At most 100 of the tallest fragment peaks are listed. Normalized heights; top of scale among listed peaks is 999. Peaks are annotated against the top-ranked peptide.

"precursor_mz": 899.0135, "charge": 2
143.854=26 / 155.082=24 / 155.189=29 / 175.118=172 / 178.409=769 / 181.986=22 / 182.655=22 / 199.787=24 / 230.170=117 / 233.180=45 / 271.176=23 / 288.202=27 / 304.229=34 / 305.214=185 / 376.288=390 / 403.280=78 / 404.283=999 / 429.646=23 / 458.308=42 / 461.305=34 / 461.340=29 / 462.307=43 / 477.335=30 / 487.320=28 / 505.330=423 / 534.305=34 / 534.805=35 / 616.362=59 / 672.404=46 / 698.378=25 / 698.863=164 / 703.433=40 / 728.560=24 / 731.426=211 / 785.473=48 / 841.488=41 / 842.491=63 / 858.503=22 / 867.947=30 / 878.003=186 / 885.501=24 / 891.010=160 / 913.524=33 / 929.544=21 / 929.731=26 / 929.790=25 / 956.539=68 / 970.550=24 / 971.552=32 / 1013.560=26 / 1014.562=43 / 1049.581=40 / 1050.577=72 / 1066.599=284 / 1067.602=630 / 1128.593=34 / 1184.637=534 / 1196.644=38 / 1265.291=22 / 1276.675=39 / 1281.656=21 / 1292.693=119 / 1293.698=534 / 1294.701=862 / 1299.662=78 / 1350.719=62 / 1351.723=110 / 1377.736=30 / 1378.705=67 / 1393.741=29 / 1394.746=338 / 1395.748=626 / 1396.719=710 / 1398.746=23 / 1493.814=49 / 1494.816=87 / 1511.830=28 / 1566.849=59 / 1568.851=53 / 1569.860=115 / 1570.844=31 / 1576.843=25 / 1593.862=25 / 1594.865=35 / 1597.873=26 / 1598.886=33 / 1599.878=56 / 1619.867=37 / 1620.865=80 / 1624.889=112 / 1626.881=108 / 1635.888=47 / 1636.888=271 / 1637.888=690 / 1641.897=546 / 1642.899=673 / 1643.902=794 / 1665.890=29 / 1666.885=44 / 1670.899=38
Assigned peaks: {"175.118": "y1 +R", "288.202": "y2 +L", "458.308": "y4 +GL", "841.488": "y8", "1066.599": "y11 +PGA", "1292.693": "y13 +PE", "1393.741": "y14 +T", "404.283": "b1 +[+304.2071]-V", "505.330": "b2 +T", "731.426": "b4 +PE", "885.501": "b6 +PG", "956.539": "b7 +A", "1013.560": "b8 +G", "271.176": "y2-NH3", "1049.581": "y11-NH3", "487.320": "b2-H2O", "376.288": "a1", "477.335": "a2", "703.433": "a4", "305.214": "cleaved tag"}
Assignment: [+304.2071]-VTPEPGAGPTQGLLR (very strong, 99%)
Monoisotopic mass: 1796.0117 Da; Error: +0.4 ppm; Matched intensity: 22%; Cleavages seen: 9 of 14; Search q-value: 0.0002; Protein match: Transcriptional repressor p66-alpha (GATAD2A, Q86YP4); Protein positions: 48-62; Organism: Homo sapiens; Neutral mass: 1796.012 Da

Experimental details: Sample species: Homo sapiens. The sample: strain: HCT116; material: cell lysate; extract: soluble fraction after 48-58 °C heat gradient; multiplexed treatments: water control, O-acetyl-ADP-ribose, ADP-ribose, nicotinamide, NAD, AMP (1 mM each). Digestion was done with trypsin. How were the spectra acquired? On Orbitrap Fusion Lumos, using HCD.